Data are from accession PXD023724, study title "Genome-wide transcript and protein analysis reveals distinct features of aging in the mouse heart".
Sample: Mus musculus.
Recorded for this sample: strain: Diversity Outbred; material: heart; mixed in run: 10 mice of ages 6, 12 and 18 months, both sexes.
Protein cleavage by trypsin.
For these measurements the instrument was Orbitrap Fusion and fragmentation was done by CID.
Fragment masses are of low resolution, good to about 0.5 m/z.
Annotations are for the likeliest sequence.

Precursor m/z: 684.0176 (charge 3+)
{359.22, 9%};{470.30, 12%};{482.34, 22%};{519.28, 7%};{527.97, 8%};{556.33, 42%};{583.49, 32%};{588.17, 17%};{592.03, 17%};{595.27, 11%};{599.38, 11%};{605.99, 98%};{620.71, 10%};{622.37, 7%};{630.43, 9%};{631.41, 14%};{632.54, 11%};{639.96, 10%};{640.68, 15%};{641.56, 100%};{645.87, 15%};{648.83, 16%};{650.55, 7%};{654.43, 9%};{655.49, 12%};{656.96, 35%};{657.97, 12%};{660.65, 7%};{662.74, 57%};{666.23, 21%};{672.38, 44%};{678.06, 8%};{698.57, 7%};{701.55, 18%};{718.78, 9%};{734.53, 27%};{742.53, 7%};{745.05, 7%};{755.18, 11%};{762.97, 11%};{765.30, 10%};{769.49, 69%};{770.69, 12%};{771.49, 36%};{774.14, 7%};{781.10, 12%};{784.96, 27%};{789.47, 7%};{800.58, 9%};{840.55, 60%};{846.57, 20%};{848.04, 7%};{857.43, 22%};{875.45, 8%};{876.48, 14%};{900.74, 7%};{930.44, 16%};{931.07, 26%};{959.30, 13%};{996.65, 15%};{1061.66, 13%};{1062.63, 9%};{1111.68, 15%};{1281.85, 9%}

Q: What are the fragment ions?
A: y3 (482.34); y4 (583.49); y5 (769.49); y6 (840.55); y8 (996.65); y10 2+ (592.03); y11 2+ (640.68); b6 (771.49); b9 2+ (527.97); b11 2+ (605.99); b12 (1281.85); b12 2+ (641.56); b13 2+ (734.53); b14 2+ (784.96); y11-H2O 2+ (631.41); b8 2+ or y7 2+ (470.30); y9 2+ or b10 2+ (556.33); y9 or b10 (1111.68); y5 M+1 (770.69)

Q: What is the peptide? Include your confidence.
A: [TMT6plex]-GLLGSNPADGVAWTC[Carbamidomethyl]FR
ID confidence: high
Runners-up: n/a